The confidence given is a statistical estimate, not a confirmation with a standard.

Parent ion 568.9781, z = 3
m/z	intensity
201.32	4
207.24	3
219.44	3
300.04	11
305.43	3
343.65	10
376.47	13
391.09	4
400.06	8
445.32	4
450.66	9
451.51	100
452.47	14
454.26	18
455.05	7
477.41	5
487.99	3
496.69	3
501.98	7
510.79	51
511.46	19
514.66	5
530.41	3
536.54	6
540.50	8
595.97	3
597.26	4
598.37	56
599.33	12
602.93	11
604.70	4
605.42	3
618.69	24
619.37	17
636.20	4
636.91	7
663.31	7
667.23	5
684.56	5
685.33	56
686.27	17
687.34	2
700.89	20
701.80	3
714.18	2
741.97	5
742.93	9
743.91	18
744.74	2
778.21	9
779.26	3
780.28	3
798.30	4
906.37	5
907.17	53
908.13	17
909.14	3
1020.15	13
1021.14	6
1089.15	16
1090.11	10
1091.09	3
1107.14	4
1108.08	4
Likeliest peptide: [+304.2054]-ATADDELSFK[+304.2054] - confident
Modifications: an iTRAQ 8-plex tag on the N-terminus and an iTRAQ 8-plex tag on K10
Elemental formula: C61[13C]14H121N17[15N]2O25
Error: -3.9 ppm
Explained intensity: 59%
Cleavages seen: 7 of 9
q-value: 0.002
Protein match: Growth factor receptor-bound protein 2 (Grb2, P62994)
Location: 11-20
Order taken from the database: A1-T2, A3-D4
Ion assignments:
201.32	4	none
207.24	3	none
219.44	3	none
300.04	11	none
305.43	3	none
343.65	10	none
376.47	13	none
391.09	4	none
400.06	8	y4^2
445.32	4	none
450.66	9	none
451.51	100	y1
452.47	14	y1 iso1
454.26	18	b6^2
455.05	7	none
477.41	5	b2
487.99	3	none
496.69	3	none
501.98	7	none
510.79	51	b7^2
511.46	19	none
514.66	5	none
530.41	3	none
536.54	6	none
540.50	8	none
595.97	3	none
597.26	4	none
598.37	56	y2
599.33	12	y2 iso1
602.93	11	none
604.70	4	none
605.42	3	none
618.69	24	b9-H2O^2
619.37	17	none
636.20	4	none
636.91	7	none
663.31	7	b4
667.23	5	none
684.56	5	none
685.33	56	y3
686.27	17	y3 iso1
687.34	2	none
700.89	20	none
701.80	3	none
714.18	2	none
741.97	5	none
742.93	9	none
743.91	18	none
744.74	2	none
778.21	9	b5
779.26	3	b5 iso1
780.28	3	none
798.30	4	y4
906.37	5	none
907.17	53	b6
908.13	17	b6 iso1
909.14	3	none
1020.15	13	none
1021.14	6	none
1089.15	16	none
1090.11	10	none
1091.09	3	none
1107.14	4	none
1108.08	4	none

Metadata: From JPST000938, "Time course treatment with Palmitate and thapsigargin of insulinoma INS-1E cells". The origin of the sample is Rattus rattus. Proteins were subjected to digestion with trypsin. Fragmentation was carried out by CID, with LTQ Orbitrap Velos as the instrument. Low-resolution MS/MS; allow 0.5 m/z on fragment masses.